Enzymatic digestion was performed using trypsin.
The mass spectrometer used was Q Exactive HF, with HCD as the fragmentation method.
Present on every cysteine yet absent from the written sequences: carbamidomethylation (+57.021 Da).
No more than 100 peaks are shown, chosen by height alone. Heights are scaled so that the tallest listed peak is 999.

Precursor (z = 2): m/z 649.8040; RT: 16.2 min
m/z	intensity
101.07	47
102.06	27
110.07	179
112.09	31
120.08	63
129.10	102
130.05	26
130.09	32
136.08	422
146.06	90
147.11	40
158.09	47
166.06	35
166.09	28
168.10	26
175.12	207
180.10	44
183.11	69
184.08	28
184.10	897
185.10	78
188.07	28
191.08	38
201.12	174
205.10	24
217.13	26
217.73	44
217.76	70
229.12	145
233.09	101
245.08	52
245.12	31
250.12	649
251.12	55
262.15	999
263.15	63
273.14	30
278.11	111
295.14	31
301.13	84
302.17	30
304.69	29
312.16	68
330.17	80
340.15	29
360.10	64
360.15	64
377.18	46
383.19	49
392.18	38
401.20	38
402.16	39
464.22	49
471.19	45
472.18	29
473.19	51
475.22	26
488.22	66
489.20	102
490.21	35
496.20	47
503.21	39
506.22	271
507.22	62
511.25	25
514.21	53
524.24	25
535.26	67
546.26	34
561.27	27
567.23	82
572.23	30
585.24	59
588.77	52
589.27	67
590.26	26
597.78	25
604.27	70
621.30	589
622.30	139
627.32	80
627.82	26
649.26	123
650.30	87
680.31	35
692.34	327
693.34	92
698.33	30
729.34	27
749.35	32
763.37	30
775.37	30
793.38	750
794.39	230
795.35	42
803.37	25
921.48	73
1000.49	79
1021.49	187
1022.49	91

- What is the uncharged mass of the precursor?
  1297.593 Da. Working: subtract the proton mass 1.00728 from the m/z, then multiply by 2.

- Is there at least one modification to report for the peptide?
  Yes. Reportable: succinylation on K3.

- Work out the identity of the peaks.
  112.09	R-NH3 immonium
120.08	F immonium
136.08	Y immonium
158.09	y1-NH3
175.12	y1
245.12	y2-NH3
250.12	a2
251.12	a2 isotope
262.15	y2
263.15	y2 isotope
278.11	b2
302.17	int. K(+100.02)T-CO
312.16	int. K(+100.02)T-H2O
330.17	int. K(+100.02)T
360.15	y3-NH3
377.18	y3
383.19	int. K(+100.02)TA-H2O
392.18	int. YK(+100.02)
401.20	int. K(+100.02)TA
488.22	b3-H2O
489.20	b3-NH3
506.22	b3
507.22	b3 isotope
511.25	y8²⁺
589.27	b4-H2O
604.27	y5-NH3
621.30	y5
622.30	y5 isotope
692.34	y6
693.34	y6 isotope
793.38	y7
794.39	y7 isotope
1021.49	y8

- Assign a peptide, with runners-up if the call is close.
  1. NYK(+100.02)TAPFDSR (0.99)

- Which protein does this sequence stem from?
  Cytochrome c oxidase subunit 6B1 (Cox6b1, P56391), residues 11 to 20.

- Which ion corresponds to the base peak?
  Ion: y2. m/z: 262.15. Corresponds to the last 2 residues (SR), charge 1+.

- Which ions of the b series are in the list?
  b2 and b3.

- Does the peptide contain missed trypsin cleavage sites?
  Zero.